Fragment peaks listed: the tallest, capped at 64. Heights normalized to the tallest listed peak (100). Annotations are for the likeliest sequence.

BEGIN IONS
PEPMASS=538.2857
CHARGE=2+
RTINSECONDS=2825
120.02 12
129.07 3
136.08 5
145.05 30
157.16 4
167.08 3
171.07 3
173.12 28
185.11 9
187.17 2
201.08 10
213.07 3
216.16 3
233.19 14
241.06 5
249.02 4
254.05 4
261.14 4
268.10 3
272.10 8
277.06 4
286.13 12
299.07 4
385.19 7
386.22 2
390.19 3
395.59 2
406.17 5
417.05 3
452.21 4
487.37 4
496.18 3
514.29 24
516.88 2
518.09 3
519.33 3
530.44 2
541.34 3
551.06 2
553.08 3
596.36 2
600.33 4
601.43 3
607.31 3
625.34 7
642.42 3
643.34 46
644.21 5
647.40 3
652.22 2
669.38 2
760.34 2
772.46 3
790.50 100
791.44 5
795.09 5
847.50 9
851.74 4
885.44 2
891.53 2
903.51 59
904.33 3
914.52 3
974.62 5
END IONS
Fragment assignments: {"imm. F": 120.02, "a2": 145.05, "y1-H2O": 167.08, "b2": 173.12, "y1": 185.11, "b3-H2O": 268.10, "y2": 272.10, "b3": 286.13, "y3": 385.19, "y3 iso1": 386.22, "y7 2+": 452.21, "y4": 514.29, "y5-H2O": 625.34, "y5": 643.34, "y5 iso1": 644.21, "y6-H2O": 772.46, "y6": 790.50, "y6 iso1": 791.44, "y7-H2O": 885.44, "b8": 891.53, "y7": 903.51, "y7 iso1": 904.33, "y8": 974.62}
Leading candidate: TALFEEISR[+10.0083] - 0.99
Modified residues: a heavy SILAC label on R9; Chemical formula: C41[13C]6H76N8[15N]4O16; Backbone bonds with an ion: 8 of 8; From protein: Structural maintenance of chromosomes protein 1A (SMC1A, Q14683); Measured neutral mass: 1074.557 Da; Stretches of unproven order: none

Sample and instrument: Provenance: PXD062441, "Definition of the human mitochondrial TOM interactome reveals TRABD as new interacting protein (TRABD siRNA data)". Species sampled: Homo sapiens. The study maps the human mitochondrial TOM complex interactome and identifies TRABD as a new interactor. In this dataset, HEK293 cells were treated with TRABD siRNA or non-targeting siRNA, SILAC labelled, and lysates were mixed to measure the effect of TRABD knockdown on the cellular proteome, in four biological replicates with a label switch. The sample: strain: HEK293 Flp-In T-REx; material: whole cell lysate; medium: SILAC DMEM high glucose with 10% dialyzed FBS; time: 72 h after siRNA transfection; silac mix: TRABD siRNA versus non-targeting siRNA. The proteins were cleaved with trypsin. Spectra from Orbitrap Ascend, fragmentation method HCD. Fragment m/z values are accurate only to about 0.5.